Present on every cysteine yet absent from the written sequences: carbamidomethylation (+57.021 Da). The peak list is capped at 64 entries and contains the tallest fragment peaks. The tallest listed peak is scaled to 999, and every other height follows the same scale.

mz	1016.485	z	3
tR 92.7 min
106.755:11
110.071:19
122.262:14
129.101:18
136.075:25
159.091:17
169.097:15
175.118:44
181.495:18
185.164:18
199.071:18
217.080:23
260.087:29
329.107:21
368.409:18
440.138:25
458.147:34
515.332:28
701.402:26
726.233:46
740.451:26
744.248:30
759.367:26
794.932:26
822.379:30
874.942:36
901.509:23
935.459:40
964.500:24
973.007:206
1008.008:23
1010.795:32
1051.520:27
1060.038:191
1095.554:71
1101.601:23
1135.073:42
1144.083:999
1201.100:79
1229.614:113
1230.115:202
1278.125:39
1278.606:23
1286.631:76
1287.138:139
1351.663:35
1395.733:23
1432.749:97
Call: SGDSENGNPASSPVCRPSFSLEAWALGVR [99%]
Mods: only the fixed ones | Calculated mass: 3046.4203 Da | Organism: Toxoplasma gondii | Neutral mass: 3046.433 Da | Order not shown by the fragments: S1-D3, S4-E5, P13-V14, P17-F19, S20-A23, A25-V28
Identified fragments: Imm-W at 159.091, internal PA at 169.097, y(1) at 175.118, internal SE-H2O at 199.071, internal SE at 217.080, b(3) at 260.087, b(4)-H2O at 329.107, b(5)-H2O at 458.147, y(5) at 515.332, y(6) at 701.402, b(8)-NH3 at 744.248, y(14)²⁺ at 794.932, y(15)²⁺ at 874.942, y(17)-NH3²⁺ at 964.500, y(17)²⁺ at 973.007, y(18)-NH3²⁺ at 1008.008, prec-NH3³⁺ at 1010.795, y(19)-NH3²⁺ at 1051.520, y(19)²⁺ at 1060.038, y(20)²⁺ at 1095.554, y(10) at 1101.601, y(21)-H2O²⁺ at 1135.073, y(21)²⁺ at 1144.083, y(22)²⁺ at 1201.100, y(23)²⁺ at 1229.614, y(23)²⁺ iso1 at 1230.115, y(24)-NH3²⁺ at 1278.125, y(24)²⁺ at 1286.631, y(24)²⁺ iso1 at 1287.138, y(13) at 1432.749

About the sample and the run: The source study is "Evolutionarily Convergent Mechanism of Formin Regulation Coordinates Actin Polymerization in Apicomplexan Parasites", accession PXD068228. The material is from Toxoplasma gondii ME49. The proteins had been digested by trypsin. Mass spectrometer used: Orbitrap Eclipse.